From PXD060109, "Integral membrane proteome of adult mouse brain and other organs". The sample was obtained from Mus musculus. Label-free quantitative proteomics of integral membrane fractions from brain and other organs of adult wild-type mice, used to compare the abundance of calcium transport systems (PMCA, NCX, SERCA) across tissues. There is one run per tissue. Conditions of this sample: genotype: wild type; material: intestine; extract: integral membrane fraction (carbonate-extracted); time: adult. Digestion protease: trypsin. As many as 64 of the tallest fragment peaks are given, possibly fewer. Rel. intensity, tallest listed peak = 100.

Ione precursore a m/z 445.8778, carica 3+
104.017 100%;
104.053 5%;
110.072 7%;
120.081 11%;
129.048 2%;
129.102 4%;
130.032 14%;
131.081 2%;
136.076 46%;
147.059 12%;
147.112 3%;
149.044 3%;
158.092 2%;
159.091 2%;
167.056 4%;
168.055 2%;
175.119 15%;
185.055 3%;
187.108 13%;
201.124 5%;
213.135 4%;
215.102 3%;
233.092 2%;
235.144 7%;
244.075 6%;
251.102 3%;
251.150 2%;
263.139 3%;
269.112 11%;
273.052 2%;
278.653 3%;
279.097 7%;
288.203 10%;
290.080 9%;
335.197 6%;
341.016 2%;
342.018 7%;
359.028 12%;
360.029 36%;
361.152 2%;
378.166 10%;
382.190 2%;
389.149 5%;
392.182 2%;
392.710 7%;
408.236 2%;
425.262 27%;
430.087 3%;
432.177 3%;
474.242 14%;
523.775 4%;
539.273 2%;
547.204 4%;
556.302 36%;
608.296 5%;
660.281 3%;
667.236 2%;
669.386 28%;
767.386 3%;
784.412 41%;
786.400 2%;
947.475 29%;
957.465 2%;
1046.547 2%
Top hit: C(pam)DVYDIMHLR
How sure: favoured
Measured neutral mass: 1334.612 Da
Ions assigned:
- 104.053: imm. M
- 110.072: imm. H
- 136.076: imm. Y
- 147.059: a1
- 158.092: y1-17
- 175.119: y1
- 187.108: internal-DV-28
- 213.135: y3(2+)
- 215.102: internal-DV
- 235.144: internal-VY-28
- 251.102: internal-YD-28
- 251.150: internal-HL
- 263.139: internal-VY
- 278.653: y4(2+)
- 279.097: internal-YD
- 288.203: y2
- 290.080: b2
- 335.197: y5(2+)
- 361.152: a3
- 378.166: internal-DVY
- 382.190: internal-IMH
- 389.149: b3
- 392.182: internal-YDI
- 392.710: y6(2+)
- 408.236: y3-17
- 425.262: y3
- 474.242: y7(2+)
- 523.775: y8(2+)
- 539.273: y4-17
- 556.302: y4
- 667.236: b5
- 669.386: y5
- 767.386: y6-17
- 784.412: y6
- 947.475: y7
- 1046.547: y8